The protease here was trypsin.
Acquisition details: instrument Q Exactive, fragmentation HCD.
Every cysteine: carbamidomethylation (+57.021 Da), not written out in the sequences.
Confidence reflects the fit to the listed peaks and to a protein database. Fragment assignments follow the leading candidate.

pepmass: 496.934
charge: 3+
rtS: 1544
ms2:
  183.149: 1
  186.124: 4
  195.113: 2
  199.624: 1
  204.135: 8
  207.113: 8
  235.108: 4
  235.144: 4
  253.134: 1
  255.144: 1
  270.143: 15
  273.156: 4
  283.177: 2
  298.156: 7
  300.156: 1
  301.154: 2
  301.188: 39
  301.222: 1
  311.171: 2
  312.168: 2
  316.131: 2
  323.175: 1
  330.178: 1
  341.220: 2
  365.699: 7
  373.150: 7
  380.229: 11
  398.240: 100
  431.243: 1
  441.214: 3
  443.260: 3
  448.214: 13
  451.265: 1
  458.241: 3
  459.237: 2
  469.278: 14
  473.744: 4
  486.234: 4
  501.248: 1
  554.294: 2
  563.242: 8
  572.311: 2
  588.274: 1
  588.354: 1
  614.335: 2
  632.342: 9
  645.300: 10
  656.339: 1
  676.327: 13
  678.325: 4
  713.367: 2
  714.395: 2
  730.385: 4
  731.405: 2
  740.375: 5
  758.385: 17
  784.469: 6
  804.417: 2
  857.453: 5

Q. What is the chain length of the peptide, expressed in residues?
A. 14 amino acid residues.

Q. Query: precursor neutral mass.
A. 1487.780 Da, which is the difference m/z − 1.00728 multiplied by 3.

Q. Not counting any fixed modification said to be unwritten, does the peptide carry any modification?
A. No modification to report.

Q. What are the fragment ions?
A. y4 (398.240), y3 (301.188), b7 (758.385), y5 (469.278), y4-H2O (380.229), b6 (645.300), y6 (632.342), y2 (204.135), internal YA-CO (207.113), internal WEG (373.150), b7-H2O (740.375), b8 (857.453), a7 (730.385), y5^2 (235.144), internal YA (235.108), y2-H2O (186.124), b3 (273.156), internal WEGL (486.234), internal WE (316.131), internal PP (195.113), y3-H2O (283.177), b4 (459.237), y7 (731.405), y4^2 (199.624), y9^2 (451.265), internal GKWE (501.248), b3-H2O (255.144), b5 (588.274), internal EGL (300.156), a4 (431.243), internal APPG (323.175)

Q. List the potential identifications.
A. SGKWEGLVYAPPGK
Match confidence: 99%
Runners-up: none close
Further peaks fit a co-eluting peptide: WKIDGSER, 2+, precursor 495.75. Ions: y4 (448.214), y5 (563.242), y6 (676.327), y7 (804.417)